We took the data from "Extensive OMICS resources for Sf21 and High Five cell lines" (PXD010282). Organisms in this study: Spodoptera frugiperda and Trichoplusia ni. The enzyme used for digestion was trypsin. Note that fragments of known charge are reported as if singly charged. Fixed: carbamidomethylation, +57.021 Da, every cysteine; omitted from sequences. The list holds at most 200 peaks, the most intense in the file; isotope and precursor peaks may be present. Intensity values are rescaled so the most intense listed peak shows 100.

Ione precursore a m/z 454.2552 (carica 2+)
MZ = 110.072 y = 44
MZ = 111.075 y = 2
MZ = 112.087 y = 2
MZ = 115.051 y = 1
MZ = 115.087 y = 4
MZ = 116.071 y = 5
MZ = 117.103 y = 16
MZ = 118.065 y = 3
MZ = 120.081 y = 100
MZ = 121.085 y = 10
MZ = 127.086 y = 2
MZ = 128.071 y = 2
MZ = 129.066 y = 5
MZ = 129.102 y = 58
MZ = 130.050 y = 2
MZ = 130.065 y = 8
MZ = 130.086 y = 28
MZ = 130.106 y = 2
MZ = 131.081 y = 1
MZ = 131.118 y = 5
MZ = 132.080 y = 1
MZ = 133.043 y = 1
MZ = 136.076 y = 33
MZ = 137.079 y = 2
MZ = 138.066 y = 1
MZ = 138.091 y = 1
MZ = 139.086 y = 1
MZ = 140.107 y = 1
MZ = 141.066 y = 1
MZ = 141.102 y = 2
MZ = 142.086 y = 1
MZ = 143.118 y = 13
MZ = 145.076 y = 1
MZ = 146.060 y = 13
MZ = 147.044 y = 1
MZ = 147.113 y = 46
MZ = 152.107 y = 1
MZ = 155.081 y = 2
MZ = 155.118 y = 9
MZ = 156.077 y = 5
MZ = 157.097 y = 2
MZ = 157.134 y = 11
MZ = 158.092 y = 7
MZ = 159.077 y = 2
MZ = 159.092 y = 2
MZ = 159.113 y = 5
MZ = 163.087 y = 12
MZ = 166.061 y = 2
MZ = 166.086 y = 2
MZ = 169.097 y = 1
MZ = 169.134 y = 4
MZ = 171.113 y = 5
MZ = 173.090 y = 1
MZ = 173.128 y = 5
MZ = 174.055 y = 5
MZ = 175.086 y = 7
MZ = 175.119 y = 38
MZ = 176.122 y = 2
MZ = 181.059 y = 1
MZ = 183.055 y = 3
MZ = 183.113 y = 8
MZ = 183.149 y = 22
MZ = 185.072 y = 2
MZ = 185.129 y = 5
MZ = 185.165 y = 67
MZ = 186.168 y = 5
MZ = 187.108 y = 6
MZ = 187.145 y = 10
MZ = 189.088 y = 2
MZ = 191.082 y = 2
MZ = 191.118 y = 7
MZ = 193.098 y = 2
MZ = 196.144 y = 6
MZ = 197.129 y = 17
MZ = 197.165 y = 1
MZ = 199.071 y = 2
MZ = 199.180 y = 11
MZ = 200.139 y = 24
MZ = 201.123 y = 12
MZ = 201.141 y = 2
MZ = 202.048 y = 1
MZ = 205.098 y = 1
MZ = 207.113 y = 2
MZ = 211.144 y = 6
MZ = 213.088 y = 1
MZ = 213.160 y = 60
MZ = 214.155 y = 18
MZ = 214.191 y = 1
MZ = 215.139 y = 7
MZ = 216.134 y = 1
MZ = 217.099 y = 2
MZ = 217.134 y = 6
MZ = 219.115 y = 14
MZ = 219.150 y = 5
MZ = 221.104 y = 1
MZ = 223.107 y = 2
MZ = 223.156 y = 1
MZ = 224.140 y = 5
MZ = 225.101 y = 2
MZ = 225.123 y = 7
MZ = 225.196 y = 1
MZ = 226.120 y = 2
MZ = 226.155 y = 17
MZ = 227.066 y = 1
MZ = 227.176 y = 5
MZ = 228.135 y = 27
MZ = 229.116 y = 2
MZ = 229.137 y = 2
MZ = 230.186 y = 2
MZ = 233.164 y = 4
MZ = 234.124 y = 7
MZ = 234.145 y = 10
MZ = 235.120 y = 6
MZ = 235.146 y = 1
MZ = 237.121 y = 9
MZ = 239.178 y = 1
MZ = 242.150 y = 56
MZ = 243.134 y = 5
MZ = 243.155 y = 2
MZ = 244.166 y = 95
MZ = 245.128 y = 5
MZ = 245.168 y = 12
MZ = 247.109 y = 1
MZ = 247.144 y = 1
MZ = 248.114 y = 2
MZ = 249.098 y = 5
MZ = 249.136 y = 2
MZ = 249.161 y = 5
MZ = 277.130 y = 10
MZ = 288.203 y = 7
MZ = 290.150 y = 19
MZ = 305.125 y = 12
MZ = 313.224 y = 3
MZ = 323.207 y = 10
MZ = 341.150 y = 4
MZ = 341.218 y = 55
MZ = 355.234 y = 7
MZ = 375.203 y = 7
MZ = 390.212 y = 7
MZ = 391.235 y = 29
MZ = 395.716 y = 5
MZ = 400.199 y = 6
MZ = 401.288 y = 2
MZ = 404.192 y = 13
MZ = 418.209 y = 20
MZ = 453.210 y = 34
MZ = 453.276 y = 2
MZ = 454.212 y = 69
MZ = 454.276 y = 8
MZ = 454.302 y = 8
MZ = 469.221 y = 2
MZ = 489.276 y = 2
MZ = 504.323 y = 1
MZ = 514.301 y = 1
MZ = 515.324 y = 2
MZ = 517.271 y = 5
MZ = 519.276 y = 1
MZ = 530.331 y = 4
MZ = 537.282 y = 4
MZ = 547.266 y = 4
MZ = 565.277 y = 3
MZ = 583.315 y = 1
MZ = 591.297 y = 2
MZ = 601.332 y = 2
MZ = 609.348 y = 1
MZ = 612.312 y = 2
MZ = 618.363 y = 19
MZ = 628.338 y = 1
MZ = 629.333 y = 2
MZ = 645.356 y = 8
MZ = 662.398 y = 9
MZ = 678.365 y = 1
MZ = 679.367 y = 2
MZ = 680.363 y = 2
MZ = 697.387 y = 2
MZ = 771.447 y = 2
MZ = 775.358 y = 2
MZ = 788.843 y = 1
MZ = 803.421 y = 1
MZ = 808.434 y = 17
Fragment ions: y1 (147.11), y2 (244.17), y3 (391.24), y4 (504.32), y5 (618.36), y6 (808.43), b2 (290.15), b3 (404.19), y1-H2O (129.10), y1-NH3 (130.09), y2-H2O (226.16), y5-NH3 (601.33), int NIF (375.20), int W(kyn)NI (418.21), int W(kyn)NIF (565.28), F immonium (120.08), W immonium (159.09), F immonium isotope (121.09), y2 isotope (245.17)
First choice: VW(kyn)NIFPK - 90%
Molecular formula: C45H66N10O10
Theoretical neutral mass: 906.4963 Da
Bonds covered: 6 of 6
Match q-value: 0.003
Residues whose order the peaks leave open: none